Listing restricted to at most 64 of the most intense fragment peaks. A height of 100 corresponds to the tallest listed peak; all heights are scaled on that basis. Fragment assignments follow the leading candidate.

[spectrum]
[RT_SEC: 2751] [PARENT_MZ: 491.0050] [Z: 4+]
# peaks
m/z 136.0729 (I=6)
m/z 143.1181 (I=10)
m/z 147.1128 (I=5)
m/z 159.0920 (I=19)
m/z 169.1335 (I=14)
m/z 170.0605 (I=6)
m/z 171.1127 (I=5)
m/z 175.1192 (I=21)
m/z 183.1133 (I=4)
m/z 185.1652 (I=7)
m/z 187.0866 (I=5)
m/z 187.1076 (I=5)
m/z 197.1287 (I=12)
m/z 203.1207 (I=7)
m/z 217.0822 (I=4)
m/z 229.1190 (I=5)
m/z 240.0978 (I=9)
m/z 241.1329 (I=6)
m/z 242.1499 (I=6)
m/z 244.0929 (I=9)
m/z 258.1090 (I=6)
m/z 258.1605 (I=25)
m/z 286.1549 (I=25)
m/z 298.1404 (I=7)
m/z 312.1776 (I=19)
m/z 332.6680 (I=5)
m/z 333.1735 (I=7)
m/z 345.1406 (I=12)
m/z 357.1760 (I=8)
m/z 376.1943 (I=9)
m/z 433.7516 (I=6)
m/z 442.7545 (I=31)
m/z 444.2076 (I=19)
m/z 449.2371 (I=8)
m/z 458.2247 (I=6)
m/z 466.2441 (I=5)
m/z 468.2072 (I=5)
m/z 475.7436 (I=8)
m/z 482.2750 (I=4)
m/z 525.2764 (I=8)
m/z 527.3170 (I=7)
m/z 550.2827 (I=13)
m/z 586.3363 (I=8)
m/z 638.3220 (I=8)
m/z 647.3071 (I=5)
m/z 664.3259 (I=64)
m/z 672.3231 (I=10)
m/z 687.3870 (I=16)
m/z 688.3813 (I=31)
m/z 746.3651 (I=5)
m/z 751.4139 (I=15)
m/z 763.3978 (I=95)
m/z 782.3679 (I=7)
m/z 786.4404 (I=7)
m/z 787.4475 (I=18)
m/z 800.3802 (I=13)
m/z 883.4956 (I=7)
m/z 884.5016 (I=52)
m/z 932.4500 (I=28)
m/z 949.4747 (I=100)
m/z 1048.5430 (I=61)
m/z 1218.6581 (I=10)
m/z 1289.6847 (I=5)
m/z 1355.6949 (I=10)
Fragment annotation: 175.12: y1+ +R | 312.18: y2+ +H | 449.24: y3+ +H | 550.28: y4+ +T | 664.33: y5+ +N | 332.67: y5++ | 763.40: y6+ +V | 949.47: y7+ +W | 1048.54: y8+ +V | 1218.66: y10+ +GI | 1289.68: y11+ +A | 187.11: b2+ +VS | 444.21: b4+ +EQ | 672.32: b6+ +ID | 800.38: b8+ +AG | 647.31: y5-NH3+ | 746.37: y6-NH3+ | 932.45: y7-NH3+ | 298.14: b3-H2O+ | 782.37: b8-H2O+ | 143.12: int. GI-CO | 171.11: int. GI | 217.08: int. SE | 229.12: int. ID | 240.10: int. EQ-H2O | 242.15: int. QI | 244.09: int. DAG | 258.11: int. EQ | 258.16: int. VW-CO | 286.15: int. VW | 345.14: int. SEQ | 357.18: int. QID | 458.22: int. SEQI | 159.09: W immonium
Proposed sequence: VSEQIDAGIVWVNTHHR
ID confidence: secure
PTMs: none | Elemental formula: C86H133N27O26 | Precursor mass error: -0.3 ppm | Intensity explained: 66% | Cleavages seen: 13 of 16 | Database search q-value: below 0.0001 | Source protein: aldehyde dehydrogenase (NAD(+)) (SMACR_01396, A0A8S8ZVP3) | Organism: Sordaria macrospora | Observed mass: 1959.991 Da | Stretches of unproven order: V1-S2, E3-Q4, I5-D6

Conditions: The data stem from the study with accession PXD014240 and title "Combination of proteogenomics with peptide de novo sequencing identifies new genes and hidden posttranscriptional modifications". The analysed material came from Sordaria macrospora. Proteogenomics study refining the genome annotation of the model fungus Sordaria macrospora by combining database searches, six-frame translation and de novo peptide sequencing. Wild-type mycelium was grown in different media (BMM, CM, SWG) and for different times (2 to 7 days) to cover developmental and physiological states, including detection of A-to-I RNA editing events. Sample conditions: strain: R19027 (wild type); genotype: wild type; genome: PRJNA391581; material: mycelium; time: 7 days; medium: BMM liquid medium; method: trypsin digestion, pH 8. Proteins were cut into peptides with trypsin.